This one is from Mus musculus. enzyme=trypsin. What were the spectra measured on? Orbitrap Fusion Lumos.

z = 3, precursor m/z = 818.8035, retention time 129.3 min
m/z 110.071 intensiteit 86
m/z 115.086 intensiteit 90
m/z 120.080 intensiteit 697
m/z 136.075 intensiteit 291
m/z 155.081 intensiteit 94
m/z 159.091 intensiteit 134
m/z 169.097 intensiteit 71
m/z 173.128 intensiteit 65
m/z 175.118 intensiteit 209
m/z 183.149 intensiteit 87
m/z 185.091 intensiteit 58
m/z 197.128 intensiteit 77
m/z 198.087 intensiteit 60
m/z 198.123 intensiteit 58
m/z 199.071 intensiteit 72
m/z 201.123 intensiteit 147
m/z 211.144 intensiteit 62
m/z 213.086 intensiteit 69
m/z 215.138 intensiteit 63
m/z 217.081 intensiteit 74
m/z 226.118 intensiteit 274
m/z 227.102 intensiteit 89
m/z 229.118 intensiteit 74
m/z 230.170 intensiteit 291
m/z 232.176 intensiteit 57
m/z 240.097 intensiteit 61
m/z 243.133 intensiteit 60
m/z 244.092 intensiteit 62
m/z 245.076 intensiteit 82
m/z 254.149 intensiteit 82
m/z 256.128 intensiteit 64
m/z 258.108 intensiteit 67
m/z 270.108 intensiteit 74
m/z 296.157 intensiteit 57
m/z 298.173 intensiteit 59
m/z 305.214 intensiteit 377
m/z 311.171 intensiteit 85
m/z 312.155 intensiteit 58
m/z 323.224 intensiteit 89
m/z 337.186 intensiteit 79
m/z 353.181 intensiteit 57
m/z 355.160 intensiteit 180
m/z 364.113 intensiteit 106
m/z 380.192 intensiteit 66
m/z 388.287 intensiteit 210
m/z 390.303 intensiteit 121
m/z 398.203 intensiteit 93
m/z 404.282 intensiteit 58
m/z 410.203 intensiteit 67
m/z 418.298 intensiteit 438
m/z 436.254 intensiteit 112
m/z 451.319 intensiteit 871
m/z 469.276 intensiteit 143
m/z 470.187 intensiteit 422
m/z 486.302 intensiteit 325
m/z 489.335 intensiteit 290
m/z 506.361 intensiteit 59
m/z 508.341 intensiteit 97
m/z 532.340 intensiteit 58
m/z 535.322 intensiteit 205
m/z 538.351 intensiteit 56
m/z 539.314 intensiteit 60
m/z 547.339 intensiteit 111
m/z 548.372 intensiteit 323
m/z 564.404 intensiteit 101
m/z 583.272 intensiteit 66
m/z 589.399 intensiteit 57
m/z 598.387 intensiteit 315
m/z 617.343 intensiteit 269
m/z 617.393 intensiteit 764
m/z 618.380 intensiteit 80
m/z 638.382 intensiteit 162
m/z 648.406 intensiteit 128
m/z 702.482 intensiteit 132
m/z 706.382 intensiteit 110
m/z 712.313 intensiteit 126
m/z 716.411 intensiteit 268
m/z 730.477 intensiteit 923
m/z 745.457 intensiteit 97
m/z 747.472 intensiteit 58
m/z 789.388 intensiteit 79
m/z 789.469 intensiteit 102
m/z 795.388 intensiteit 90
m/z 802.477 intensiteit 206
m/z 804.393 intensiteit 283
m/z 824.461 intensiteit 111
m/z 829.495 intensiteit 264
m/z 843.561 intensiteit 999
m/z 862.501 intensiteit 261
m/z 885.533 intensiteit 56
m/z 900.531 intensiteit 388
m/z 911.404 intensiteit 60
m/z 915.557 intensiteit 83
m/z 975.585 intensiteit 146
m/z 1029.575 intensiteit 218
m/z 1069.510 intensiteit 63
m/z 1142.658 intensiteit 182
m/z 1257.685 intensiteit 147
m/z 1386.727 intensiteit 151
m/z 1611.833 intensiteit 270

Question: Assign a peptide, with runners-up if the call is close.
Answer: (tmtpro)-IAQLLPQEDLEALVMPTLR
Confidence: very high

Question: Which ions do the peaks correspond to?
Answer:
175.118	y1
486.302	y4
617.343	y5
716.411	y6
829.495	y7
900.531	y8
1029.575	y9
1142.658	y10
1257.685	y11
1386.727	y12
1611.833	y14
418.298	b1
489.335	b2
617.393	b3
730.477	b4
843.561	b5
469.276	y4-NH3
390.303	a1
589.399	a3
702.482	a4
355.160	int. PQE
470.187	int. PQED
583.272	int. PQEDL
712.313	int. PQEDLE
305.214	cleaved tag

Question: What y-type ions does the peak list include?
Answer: y1, y4, y5, y6, y7, y8, y9, y10, y11, y12 and y14.

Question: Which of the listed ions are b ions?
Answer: b1, b2, b3, b4 and b5.